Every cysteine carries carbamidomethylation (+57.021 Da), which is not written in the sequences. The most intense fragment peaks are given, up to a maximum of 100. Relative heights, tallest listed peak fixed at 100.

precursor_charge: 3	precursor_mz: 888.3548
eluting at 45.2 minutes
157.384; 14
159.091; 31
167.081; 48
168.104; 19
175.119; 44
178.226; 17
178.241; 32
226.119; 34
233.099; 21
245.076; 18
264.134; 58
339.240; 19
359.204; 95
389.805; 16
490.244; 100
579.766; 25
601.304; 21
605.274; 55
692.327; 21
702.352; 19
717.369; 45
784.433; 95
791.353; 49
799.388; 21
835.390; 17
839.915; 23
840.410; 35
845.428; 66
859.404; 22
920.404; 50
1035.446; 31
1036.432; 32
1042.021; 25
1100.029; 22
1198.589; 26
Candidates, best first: {"KSVDTSVQT[Phospho]DDEDQDEWDMPSR": "70%", "KSVDTS[Phospho]VQTDDEDQDEWDMPSR": "10%", "KS[Phospho]VDTSVQTDDEDQDEWDMPSR": "10%"}
Protein match: Protein piccolo (Pclo, Q9QYX7) | Position in protein: 3395-3416 | Protein's organism: Mus musculus | Observed mass: 2662.043 Da
Assigned peaks (first sequence): 490.244 y4, 359.204 y3, 845.428 b8, 605.274 y5, 920.404 y7, 791.353 y6, 717.369 b7, 175.119 y1, 159.091 immonium W, 579.766 b11-H3PO4^2+, 245.076 internal-DE

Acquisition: The sample is from Mus musculus. The sample: strain: C57; material: sensorimotor cortex homogenate; treatment: alpha-synuclein preformed fibrils; time: 3 months post-injection; extract: phosphopeptide enrichment (PolyMAC). Cleaved with trypsin. Acquisition: HCD on Orbitrap Fusion Lumos.